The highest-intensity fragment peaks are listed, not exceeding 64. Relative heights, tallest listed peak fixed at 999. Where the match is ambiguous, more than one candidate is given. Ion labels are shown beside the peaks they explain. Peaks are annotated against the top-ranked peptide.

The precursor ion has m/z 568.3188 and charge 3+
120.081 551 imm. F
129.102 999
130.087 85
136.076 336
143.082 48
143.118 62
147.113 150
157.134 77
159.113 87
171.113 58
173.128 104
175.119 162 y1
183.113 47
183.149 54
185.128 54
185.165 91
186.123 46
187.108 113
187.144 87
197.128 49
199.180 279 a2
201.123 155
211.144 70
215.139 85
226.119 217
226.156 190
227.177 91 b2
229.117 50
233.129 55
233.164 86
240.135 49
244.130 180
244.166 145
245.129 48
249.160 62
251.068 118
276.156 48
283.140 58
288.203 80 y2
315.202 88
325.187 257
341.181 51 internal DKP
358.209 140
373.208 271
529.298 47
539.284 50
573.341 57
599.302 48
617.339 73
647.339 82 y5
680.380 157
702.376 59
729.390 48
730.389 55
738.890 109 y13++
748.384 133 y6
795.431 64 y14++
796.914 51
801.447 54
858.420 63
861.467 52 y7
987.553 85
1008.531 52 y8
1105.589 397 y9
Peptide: ILAGDKPFITTEELR, confident, 99%
Theoretical neutral mass: 1701.9301 Da; Precursor error: +2.6 ppm; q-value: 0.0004; Measured neutral mass: 1701.935 Da; Residues whose order the peaks leave open: A3-K6, T11-E13

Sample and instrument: The sample was obtained from Pocillopora acuta. Experimental condition: material: whole larvae (pool of 10); time: planula larva. Proteins were digested with trypsin. Run on Q Exactive HF, fragmented with HCD.